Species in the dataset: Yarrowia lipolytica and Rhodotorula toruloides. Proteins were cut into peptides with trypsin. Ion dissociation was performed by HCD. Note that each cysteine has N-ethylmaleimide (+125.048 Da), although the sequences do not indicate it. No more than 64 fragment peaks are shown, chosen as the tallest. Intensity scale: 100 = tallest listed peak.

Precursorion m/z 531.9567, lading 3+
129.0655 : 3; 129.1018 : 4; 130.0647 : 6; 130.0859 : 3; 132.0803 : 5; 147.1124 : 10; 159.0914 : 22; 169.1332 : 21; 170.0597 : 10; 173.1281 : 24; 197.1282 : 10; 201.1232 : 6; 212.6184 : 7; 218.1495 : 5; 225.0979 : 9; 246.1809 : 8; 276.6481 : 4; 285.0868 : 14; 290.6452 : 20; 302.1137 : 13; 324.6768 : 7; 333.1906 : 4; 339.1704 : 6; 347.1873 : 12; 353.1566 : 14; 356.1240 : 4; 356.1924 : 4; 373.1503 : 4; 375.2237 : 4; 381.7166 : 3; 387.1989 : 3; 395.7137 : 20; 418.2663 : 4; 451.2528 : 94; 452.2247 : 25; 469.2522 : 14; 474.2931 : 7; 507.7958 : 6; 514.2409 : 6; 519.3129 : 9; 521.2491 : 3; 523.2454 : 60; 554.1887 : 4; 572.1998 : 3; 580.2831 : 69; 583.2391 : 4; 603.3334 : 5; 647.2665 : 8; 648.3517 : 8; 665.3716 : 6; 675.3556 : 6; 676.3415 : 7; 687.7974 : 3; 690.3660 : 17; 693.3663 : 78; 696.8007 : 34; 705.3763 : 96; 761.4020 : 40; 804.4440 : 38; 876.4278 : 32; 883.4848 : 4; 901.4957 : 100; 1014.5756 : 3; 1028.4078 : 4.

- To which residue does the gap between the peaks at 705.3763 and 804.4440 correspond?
  Observed 99.0677, residue mass 99.0684, matched to valine (V).

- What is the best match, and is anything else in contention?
  1) SHQVQLPVGETSLAK (99%)

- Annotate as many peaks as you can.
  129.1018 [y(1)-H2O]; 130.0859 [y(1)-NH3]; 147.1124 [y(1)]; 169.1332 [int. PV-CO]; 197.1282 [int. PV]; 201.1232 [y(2)-NH3]; 218.1495 [y(2)]; 225.0979 [b(2)]; 290.6452 [b(5)²⁺]; 347.1873 [b(6)²⁺]; 353.1566 [b(3)]; 356.1924 [int. QVQ]; 387.1989 [b(7)-NH3²⁺]; 395.7137 [b(7)²⁺]; 418.2663 [y(4)]; 451.2528 [y(9)²⁺]; 452.2247 [b(4)]; 507.7958 [y(10)²⁺]; 519.3129 [y(5)]; 580.2831 [b(5)]; 648.3517 [y(6)]; 665.3716 [a(6)]; 675.3556 [b(6)-H2O]; 676.3415 [b(6)-NH3]; 693.3663 [b(6)]; 705.3763 [y(7)]; 804.4440 [y(8)]; 883.4848 [y(9)-H2O]; 901.4957 [y(9)]; 1014.5756 [y(10)]
Apparently also in the isolation window: WDASEVEVK, 2+, precursor 531.76. Ions: 246.1809 [y(2)]; 302.1137 [b(2)]; 373.1503 [b(3)]; 375.2237 [y(3)]; 474.2931 [y(4)]; 603.3334 [y(5)]; 690.3660 [y(6)]; 761.4020 [y(7)]; 876.4278 [y(8)]